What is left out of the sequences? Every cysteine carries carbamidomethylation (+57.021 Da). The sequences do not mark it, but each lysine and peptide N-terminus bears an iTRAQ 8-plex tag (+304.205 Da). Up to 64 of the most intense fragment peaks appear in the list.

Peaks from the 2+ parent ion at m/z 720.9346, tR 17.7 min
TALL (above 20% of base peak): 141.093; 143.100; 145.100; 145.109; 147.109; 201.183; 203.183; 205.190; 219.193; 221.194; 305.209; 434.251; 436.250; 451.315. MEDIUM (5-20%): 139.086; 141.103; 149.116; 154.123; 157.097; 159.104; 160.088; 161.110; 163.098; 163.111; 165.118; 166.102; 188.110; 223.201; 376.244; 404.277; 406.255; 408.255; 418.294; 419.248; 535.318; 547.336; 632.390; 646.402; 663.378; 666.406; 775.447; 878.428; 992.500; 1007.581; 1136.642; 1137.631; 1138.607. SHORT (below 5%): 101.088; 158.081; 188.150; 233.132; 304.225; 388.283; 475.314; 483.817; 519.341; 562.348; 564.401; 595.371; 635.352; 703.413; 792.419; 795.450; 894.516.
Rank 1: EIVEAGSK (90%)
Modifications: only the fixed ones
Chemical formula: C49[13C]14H109N15[15N]2O20
Calculated monoisotopic mass: 1439.8445 Da
Precursor error: +7.0 ppm
Share of listed intensity explained: 17%
Cleavages seen: 6 of 7
Protein match: D-3-phosphoglycerate dehydrogenase (serA, B0JX04)
Protein's organism: Microcystis aeruginosa
Assigned peaks: tag ion (305.21), a1 (406.26), b1 (434.25), y1 (451.32), a2 (519.34), b2 (547.34), y3 (595.37), b3 (646.40), y4 (666.41), b4 (775.45), y5 (795.45), y6 (894.52)

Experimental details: Sample: Microcystis aeruginosa. Sample details: strain: FACHB-905; material: cells; medium: BG-11 with varied phosphorus; time: 7 days; mixed conditions: phosphorus 5.4 mg/L (2 replicates), 0.054 mg/L (3 replicates), 0 mg/L (3 replicates); fraction: SCX fraction 8. Peptides were generated by digestion with trypsin. How were the spectra acquired? On Q Exactive HF, using HCD.